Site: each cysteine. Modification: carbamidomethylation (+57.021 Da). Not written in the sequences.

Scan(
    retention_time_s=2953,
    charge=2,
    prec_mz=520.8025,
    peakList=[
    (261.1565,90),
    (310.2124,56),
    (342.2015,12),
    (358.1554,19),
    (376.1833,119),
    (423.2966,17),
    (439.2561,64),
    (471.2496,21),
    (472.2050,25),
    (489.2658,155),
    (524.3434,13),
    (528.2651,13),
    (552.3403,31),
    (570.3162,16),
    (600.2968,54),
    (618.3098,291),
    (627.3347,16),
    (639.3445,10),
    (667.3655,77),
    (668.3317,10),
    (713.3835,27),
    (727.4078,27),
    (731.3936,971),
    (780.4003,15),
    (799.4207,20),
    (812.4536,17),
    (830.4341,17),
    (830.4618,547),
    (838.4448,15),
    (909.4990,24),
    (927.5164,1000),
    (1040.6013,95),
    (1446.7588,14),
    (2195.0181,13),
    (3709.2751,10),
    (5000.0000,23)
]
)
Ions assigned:
| m/z | ion |
|---|---|
| 261.1565 | y3+ |
| 376.1833 | y4+ |
| 489.2658 | y5+ |
| 618.3098 | y6+ |
| 731.3936 | y7+ |
| 830.4618 | y8+ |
| 927.5164 | y9+ |
| 310.2124 | b3+ |
| 423.2966 | b4+ |
| 552.3403 | b5+ |
| 600.2968 | y6-H2O+ |
| 713.3835 | y7-H2O+ |
| 812.4536 | y8-H2O+ |
| 909.4990 | y9-H2O+ |
| 524.3434 | a5+ |
| 1040.6013 | p+ |
| 342.2015 | int(VLE) |
| 439.2561 | int(PVLE) |
| 667.3655 | int(PVLEID) |
Peptide call: IPVLEIDGGK
Confidence: fairly confident
Chemical formula: C47H81N11O15; Calculated monoisotopic mass: 1039.5914 Da; Cleavages seen: 7 of 9; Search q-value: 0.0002; Neutral mass: 1039.590 Da

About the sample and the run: Sample from Adineta vaga. Recorded for this sample: material: whole animal soluble protein extract. The digest was prepared with trypsin. The instrument in this experiment was timsTOF Pro.